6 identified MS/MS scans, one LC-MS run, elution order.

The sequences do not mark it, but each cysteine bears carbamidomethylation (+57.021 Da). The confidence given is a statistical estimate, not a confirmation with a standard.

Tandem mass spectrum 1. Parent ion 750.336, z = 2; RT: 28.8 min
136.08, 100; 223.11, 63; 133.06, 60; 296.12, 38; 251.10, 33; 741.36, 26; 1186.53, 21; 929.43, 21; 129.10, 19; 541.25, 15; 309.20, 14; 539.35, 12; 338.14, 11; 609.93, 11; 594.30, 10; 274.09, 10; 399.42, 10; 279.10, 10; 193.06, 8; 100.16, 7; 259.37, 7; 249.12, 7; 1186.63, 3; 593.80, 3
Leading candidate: SYSKQFTSSTSYN
Estimated confidence: 99%
Protein: Fibrinogen alpha chain (FGA, P02671)
Position in protein: 578-590
Taxon: Homo sapiens
Stretches of unproven order: S1-Y2, K4-Q5, T7-S8, S9-S11
Interpreted peaks: 133.06: y1, 136.08: imm Y, 223.11: a2, 249.12: FT internal, 251.10: b2, 279.10: y2-NH3, 296.12: y2, 338.14: b3, 594.30: b5, 741.36: b6, 929.43: b8, 1186.53: b11-H2O

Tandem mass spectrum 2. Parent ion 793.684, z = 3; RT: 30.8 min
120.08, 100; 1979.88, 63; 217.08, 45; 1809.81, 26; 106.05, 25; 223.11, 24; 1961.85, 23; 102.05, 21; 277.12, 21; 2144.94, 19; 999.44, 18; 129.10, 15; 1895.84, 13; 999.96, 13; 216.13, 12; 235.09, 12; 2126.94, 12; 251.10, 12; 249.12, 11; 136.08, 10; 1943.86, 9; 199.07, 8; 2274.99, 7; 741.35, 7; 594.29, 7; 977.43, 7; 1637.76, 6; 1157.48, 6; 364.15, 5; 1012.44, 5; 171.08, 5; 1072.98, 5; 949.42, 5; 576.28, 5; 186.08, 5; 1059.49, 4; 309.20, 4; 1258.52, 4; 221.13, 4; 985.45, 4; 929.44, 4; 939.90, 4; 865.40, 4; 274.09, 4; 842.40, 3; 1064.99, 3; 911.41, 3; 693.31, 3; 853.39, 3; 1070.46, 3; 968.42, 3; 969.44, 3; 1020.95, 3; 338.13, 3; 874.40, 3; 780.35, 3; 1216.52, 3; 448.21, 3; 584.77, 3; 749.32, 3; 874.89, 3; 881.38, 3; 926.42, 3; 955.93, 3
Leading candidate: SYSKQFTSSTSYNRGDSTFES
Estimated confidence: 99%
Protein: Fibrinogen alpha chain (FGA, P02671)
Position in protein: 578-598
Taxon: Homo sapiens
Stretches of unproven order: S1-Y2, K4-Q5, S9-Y12, N13-R14, G15-D16, S17-T18
Interpreted peaks: 102.05: imm E, 106.05: y1, 120.08: imm F, 136.08: imm Y, 216.13: SK internal, 217.08: y2-H2O, 221.13: FT-CO internal, 223.11: a2, 235.09: y2, 249.12: FT internal, 251.10: b2, 277.12: FE internal, 338.13: b3, 364.15: y3-H2O, 448.21: b4-H2O, 576.28: b5-H2O, 594.29: b5, 741.35: b6, 842.40: b7, 881.38: y8-NH3, 929.44: b8, 999.44: b18++, 1012.44: y9, 1064.99: y19++, 1072.98: b19++, 1157.48: y10-H2O, 1637.76: b14, 1809.81: b16, 1895.84: y17-H2O, 1979.88: b18-H2O, 2126.94: b19-H2O, 2144.94: b19, 2274.99: y20-NH3

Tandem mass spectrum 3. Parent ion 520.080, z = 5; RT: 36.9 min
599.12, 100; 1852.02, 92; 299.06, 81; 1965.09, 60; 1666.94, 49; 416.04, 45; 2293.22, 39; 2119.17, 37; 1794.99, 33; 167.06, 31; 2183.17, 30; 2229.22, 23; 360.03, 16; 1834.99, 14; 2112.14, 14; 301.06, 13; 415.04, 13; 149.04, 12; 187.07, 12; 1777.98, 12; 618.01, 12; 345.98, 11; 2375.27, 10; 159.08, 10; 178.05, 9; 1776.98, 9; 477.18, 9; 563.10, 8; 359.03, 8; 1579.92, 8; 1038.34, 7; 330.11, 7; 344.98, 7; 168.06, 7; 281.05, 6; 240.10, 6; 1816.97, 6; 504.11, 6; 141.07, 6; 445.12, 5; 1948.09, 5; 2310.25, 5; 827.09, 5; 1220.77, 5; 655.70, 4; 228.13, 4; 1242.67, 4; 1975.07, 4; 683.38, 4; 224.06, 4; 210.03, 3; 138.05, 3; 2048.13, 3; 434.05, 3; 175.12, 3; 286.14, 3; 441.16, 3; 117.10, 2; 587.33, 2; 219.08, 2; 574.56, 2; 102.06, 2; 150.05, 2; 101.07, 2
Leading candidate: GEVQAM[Oxidation]LGQSTEELRVRLASHLR
Estimated confidence: 99%
Protein: Apolipoprotein E (APOE, P02649)
Position in protein: 138-160
Taxon: Homo sapiens
Stretches of unproven order: G1-E2, S10-E13, L14-L22
Interpreted peaks: 101.07: imm Q, 102.06: imm E, 159.08: a2, 175.12: y1, 187.07: b2, 219.08: AM[Oxidation] internal, 228.13: VQ internal, 286.14: b3, 618.01: y16+++, 655.70: y17+++, 1220.77: y10, 1666.94: y14, 1776.98: y15-H2O, 1777.98: y15-NH3, 1794.99: y15, 1834.99: y16-NH3, 1852.02: y16, 1948.09: y17-NH3, 1965.09: y17, 2048.13: y18-CH4SO, 2112.14: y18, 2119.17: y19-CH4SO, 2183.17: y19, 2293.22: y20-H2O

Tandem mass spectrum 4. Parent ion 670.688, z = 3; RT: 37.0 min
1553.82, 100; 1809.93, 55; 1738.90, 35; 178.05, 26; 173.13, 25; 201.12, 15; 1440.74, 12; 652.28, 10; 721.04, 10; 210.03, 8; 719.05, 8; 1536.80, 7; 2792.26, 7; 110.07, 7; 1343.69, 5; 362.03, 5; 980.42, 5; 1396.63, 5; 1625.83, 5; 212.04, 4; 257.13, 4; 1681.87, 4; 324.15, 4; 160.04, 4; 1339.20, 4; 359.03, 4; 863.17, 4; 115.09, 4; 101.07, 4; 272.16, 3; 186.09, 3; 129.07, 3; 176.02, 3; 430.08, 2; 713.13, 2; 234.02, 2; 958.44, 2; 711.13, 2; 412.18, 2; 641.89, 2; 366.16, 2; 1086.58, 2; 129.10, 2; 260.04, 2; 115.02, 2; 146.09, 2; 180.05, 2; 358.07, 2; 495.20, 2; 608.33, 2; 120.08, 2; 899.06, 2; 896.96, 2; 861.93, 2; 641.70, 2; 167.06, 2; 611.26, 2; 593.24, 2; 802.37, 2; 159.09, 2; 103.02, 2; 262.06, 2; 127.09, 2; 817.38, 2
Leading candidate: SLAGQPLQERAQAWGERL
Estimated confidence: 99%
Protein: Apolipoprotein E (APOE, P02649)
Position in protein: 215-232
Taxon: Homo sapiens
Stretches of unproven order: S1-L2, P6-L7, Q8-E9, R10-W14, G15-E16, R17-L18
Interpreted peaks: 101.07: imm Q, 129.07: AG internal, 159.09: imm W, 173.13: a2, 186.09: GQ internal, 201.12: b2, 257.13: AGQ internal, 272.16: b3, 861.93: b16++, 896.96: y16-NH3++, 1086.58: y9, 1343.69: y11, 1536.80: b14, 1553.82: y13, 1681.87: y14, 1738.90: y15, 1809.93: y16

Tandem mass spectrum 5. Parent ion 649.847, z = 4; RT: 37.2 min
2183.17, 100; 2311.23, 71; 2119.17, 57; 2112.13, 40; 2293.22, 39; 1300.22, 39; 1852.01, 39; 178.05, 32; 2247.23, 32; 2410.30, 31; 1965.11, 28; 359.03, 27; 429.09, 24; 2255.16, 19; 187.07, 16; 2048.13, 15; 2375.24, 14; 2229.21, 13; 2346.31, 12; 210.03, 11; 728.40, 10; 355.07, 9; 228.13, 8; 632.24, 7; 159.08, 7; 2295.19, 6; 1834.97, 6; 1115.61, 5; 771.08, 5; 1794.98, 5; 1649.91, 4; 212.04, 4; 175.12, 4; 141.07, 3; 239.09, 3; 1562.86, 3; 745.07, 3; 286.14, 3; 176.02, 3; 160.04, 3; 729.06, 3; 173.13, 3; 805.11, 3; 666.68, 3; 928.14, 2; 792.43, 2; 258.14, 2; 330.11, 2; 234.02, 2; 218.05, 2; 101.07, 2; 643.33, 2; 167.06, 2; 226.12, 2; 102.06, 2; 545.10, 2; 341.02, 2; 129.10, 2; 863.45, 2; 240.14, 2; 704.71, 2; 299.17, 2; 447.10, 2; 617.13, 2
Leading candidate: GEVQAM[Oxidation]LGQSTEELRVRLASHLR
Estimated confidence: 90%
Protein: Apolipoprotein E (APOE, P02649)
Position in protein: 138-160
Taxon: Homo sapiens
Stretches of unproven order: G1-E2, Q9-L22
Interpreted peaks: 101.07: imm Q, 102.06: imm E, 159.08: a2, 175.12: y1, 187.07: b2, 228.13: VQ internal, 258.14: a3, 286.14: b3, 299.17: VQA internal, 704.71: y18+++, 728.40: y19+++, 771.08: y20+++, 1649.91: y14-NH3, 1794.98: y15, 1852.01: y16, 1965.11: y17, 2048.13: y18-CH4SO, 2112.13: y18, 2119.17: y19-CH4SO, 2183.17: y19, 2247.23: y20-CH4SO, 2293.22: y20-H2O, 2311.23: y20, 2346.31: y21-CH4SO, 2410.30: y21

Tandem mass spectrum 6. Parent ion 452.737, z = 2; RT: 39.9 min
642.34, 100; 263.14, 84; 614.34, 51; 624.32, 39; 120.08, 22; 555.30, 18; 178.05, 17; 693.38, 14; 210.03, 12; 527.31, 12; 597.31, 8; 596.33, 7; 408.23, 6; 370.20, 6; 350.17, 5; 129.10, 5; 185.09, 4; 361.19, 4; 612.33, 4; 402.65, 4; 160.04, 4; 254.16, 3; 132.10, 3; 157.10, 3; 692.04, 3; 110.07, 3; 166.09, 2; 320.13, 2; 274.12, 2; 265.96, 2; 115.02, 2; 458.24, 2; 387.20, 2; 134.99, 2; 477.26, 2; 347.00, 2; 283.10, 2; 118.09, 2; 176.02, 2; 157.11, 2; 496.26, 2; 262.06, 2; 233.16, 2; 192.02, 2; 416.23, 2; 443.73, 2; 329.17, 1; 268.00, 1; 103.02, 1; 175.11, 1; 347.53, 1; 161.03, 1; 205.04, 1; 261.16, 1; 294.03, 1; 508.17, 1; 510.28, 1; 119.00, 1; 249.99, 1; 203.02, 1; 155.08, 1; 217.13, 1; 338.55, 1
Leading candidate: RPPGFSPF
Estimated confidence: 85%
Protein: Kininogen-1 (KNG1, P01042)
Position in protein: 381-388
Taxon: Homo sapiens
Stretches of unproven order: R1-P2, P3-G4
Interpreted peaks: 120.08: imm F, 155.08: PG internal, 157.10: SP-CO internal, 166.09: y1, 185.09: SP internal, 254.16: b2, 263.14: y2, 350.17: y3, 361.19: b7-H2O++, 370.20: b7++, 408.23: b4, 443.73: prec-H2O++, 527.31: a5, 555.30: b5, 614.34: a6, 624.32: b6-H2O, 642.34: b6

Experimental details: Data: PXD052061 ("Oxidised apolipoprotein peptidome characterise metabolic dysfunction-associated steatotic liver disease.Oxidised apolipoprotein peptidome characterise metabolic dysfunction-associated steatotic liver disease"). Biological source: Homo sapiens. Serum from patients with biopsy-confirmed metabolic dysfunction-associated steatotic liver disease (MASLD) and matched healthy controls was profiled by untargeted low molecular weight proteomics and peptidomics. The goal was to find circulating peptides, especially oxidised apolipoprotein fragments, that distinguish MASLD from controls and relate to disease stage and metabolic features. The samples were not digested with a protease. The instrument was Q Exactive.